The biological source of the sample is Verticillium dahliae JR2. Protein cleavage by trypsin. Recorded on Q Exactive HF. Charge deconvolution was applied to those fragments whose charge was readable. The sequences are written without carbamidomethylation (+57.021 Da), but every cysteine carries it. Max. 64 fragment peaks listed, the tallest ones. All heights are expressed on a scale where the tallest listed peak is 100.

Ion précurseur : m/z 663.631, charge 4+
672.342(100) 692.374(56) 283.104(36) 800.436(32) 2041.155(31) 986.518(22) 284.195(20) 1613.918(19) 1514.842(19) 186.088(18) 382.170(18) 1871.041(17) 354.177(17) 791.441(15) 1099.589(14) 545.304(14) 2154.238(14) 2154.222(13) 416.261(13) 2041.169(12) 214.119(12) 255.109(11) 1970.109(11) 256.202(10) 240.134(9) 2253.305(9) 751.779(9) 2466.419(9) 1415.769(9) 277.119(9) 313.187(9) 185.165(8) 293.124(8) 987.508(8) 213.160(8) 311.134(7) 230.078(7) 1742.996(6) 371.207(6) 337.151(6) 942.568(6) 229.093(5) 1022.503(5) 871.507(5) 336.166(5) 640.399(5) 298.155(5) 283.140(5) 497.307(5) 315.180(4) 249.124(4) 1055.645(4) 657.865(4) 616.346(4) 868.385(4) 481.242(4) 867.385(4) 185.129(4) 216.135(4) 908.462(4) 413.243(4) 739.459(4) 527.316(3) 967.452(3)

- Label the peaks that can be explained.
  672.342 → y6
800.436 → y7
986.518 → y8
1099.589 → y9
657.865 → y11^2
1415.769 → y12
1514.842 → y13
1613.918 → y14
871.507 → y15^2
1871.041 → y16
1970.109 → y17
2041.155 → y18
2154.238 → y19
2253.305 → y20
751.779 → y20^3
2466.419 → y23
186.088 → b2
283.104 → b4-17
382.170 → b5-17
481.242 → b6-17
185.129 → internal LA
185.165 → internal VL-28
213.160 → internal VL
214.119 → internal GGV
216.135 → internal SK
229.093 → internal NGG
283.140 → internal PNA
284.195 → internal VLA
313.187 → internal GGVV
315.180 → internal WK

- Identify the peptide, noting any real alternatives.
  ANGGVVLAVEKVVTSKLWKPNANTR
ID confidence: almost certain, 99%
Could also be: n/a

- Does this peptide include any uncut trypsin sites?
  2: after K11 and K16.